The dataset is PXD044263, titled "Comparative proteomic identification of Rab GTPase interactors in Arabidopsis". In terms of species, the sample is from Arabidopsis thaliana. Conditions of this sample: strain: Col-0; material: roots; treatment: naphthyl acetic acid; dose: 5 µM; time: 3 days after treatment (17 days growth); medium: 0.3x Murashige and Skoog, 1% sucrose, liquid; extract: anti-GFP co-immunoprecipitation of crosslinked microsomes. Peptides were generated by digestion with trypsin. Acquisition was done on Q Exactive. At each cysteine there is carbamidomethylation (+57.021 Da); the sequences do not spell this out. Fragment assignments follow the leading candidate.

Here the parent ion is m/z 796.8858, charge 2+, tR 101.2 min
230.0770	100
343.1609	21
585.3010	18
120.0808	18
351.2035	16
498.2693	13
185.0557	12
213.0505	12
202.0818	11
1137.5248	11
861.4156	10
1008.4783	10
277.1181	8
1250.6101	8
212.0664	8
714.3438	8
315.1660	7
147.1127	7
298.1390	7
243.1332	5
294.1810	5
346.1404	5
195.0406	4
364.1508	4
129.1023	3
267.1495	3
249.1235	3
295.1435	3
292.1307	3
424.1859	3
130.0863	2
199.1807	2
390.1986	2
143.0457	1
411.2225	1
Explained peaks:
mz,ion
147.1127,y1
294.1810,y2
351.2035,y3
498.2693,y4
585.3010,y5
714.3438,y6
861.4156,y7
1137.5248,y9
1250.6101,y10
230.0770,b2
343.1609,b3
1008.4783,b8
129.1023,y1-H2O
130.0863,y1-NH3
212.0664,b2-H2O
213.0505,b2-NH3
202.0818,a2
315.1660,a3
243.1332,internal LE
249.1235,internal EF-CO
267.1495,internal FF-CO
277.1181,internal EF
292.1307,internal SFG
295.1435,internal FF
346.1404,internal FES-H2O
364.1508,internal FES
424.1859,internal EFF
120.0808,immonium F
Hits:
- DNILEFFESFGFK (confident)
Chemical formula: C77H105N15O22; Matched intensity: 92%; Bonds covered: 10 of 12; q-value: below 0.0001; Order not fixed by the main ion series: D1-N2, E5-F6